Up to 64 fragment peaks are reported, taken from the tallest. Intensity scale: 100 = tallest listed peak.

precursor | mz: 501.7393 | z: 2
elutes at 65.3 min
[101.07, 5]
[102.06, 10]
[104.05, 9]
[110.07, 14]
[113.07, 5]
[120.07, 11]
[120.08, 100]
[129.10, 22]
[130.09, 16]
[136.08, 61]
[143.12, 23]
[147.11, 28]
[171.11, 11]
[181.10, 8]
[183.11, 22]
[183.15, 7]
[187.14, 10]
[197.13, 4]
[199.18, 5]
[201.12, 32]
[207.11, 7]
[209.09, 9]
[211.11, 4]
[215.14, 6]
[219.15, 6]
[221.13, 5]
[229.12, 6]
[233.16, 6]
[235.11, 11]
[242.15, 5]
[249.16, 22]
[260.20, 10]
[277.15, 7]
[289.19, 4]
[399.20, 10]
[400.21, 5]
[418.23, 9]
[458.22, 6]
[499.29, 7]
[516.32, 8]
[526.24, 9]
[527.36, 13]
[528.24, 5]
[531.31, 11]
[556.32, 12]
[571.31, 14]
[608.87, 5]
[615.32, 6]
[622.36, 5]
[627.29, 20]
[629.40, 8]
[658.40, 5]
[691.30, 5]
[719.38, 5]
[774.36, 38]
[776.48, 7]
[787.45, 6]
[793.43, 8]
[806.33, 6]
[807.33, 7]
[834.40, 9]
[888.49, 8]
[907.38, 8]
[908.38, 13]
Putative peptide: EVFTRFCT (0.98)
Mods: none | Theoretical neutral mass: 1001.4641 Da | Mass error: -0.0 ppm | Bonds covered: 4 of 7 | Precursor neutral mass: 1001.464 Da | Cleavage: one end was not made by the enzyme
Fragment annotation:
ion	m/z
a1	102.06
y1	120.07
immonium F	120.08
a2	201.12
b2-H2O	211.11
b2	229.12
y4	526.24
b5-H2O	615.32
y5	627.29
y6	774.36

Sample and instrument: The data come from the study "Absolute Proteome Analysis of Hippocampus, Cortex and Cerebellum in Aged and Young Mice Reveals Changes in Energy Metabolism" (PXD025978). This one is from Mus musculus. Brain regions lysed in SDS; MED FASP digestion with LysC then trypsin without cysteine alkylation; LC-MS/MS on Q Exactive HF; MaxQuant analysis with total protein approach quantification. The sample: strain: C57BL/10J; extract: SDS lysate, MED FASP LysC and trypsin digest. Enzymatic digestion was performed using trypsin. Acquired on Q Exactive HF with HCD.